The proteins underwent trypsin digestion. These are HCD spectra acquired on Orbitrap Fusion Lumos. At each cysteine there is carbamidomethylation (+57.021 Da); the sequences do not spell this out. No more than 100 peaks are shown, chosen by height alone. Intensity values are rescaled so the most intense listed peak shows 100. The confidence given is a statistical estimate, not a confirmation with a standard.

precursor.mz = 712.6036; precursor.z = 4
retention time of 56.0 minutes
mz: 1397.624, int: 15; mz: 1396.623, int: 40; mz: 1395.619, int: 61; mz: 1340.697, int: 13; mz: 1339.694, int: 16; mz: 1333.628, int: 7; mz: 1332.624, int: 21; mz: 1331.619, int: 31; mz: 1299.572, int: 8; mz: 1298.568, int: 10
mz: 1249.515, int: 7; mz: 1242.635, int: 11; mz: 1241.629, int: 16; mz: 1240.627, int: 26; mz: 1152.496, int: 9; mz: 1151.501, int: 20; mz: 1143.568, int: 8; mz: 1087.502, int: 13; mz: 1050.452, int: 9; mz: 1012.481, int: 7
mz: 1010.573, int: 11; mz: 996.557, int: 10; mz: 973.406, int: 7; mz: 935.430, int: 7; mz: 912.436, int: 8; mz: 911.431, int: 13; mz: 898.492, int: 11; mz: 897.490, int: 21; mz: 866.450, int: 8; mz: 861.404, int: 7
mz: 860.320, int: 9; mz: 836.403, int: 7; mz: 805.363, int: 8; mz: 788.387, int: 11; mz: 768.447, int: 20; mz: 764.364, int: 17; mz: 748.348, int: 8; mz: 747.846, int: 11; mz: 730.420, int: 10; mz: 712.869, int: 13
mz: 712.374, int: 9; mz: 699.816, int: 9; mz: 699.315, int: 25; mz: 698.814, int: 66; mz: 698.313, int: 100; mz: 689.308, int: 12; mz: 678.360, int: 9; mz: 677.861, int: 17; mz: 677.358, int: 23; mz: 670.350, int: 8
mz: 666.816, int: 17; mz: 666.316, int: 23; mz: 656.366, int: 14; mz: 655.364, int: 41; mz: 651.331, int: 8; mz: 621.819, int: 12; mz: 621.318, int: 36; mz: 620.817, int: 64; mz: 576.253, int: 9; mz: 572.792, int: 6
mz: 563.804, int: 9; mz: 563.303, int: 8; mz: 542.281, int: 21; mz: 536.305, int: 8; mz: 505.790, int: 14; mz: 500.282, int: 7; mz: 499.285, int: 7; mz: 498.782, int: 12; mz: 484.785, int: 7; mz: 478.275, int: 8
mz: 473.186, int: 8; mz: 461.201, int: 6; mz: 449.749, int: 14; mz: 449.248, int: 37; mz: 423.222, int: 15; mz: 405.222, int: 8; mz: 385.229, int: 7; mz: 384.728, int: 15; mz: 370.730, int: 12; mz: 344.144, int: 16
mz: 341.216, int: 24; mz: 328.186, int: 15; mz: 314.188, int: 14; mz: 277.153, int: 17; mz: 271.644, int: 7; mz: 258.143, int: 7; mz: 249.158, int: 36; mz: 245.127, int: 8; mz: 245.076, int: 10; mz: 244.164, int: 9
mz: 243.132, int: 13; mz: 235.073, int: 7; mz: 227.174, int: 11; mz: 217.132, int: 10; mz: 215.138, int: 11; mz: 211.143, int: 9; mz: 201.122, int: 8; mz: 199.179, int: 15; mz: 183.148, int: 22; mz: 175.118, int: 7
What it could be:
* IPGIHHILEVEDVPFTDM(+15.99)HDIFEK | 0.95
Calculated monoisotopic mass: 2846.3949 Da | Bonds covered: 15 of 23 | Precursor neutral mass: 2846.385 Da | Residues whose order the peaks leave open: I1-P2, G3-H6, L8-E9, V10-E11, F22-K24
Fragment annotation: 183.148 (a2); 211.143 (b2); 258.143 (y2-H2O); 328.186 (b6²⁺); 344.144 (int. VED); 384.728 (b7²⁺); 385.229 (b7²⁺ iso1); 405.222 (int. PGIH); 423.222 (y3); 461.201 (int. PFTD); 473.186 (int. EVED); 505.790 (b9²⁺); 536.305 (y4); 542.281 (int. PGIHH); 576.253 (y9²⁺); 651.331 (y5); 655.364 (b6); 656.366 (b6 iso1); 666.316 (y11-CH4SO²⁺); 666.816 (y11-CH4SO²⁺ iso1); 677.358 (b12²⁺); 677.861 (b12²⁺ iso1); 678.360 (b12²⁺ iso2); 689.308 (y11-H2O²⁺); 698.313 (y11²⁺); 698.814 (y11²⁺ iso1); 699.315 (y11²⁺ iso2); 699.816 (y11²⁺ iso3); 747.846 (y12²⁺); 748.348 (y12²⁺ iso1); 768.447 (b7); 788.387 (y6); 805.363 (y13²⁺); 935.430 (y7); 1010.573 (b9); 1050.452 (y8); 1087.502 (y9-CH4SO); 1151.501 (y9); 1152.496 (y9 iso1); 1298.568 (y10); 1299.572 (y10 iso1); 1331.619 (y11-CH4SO); 1332.624 (y11-CH4SO iso1); 1333.628 (y11-CH4SO iso2); 1395.619 (y11); 1396.623 (y11 iso1); 1397.624 (y11 iso2)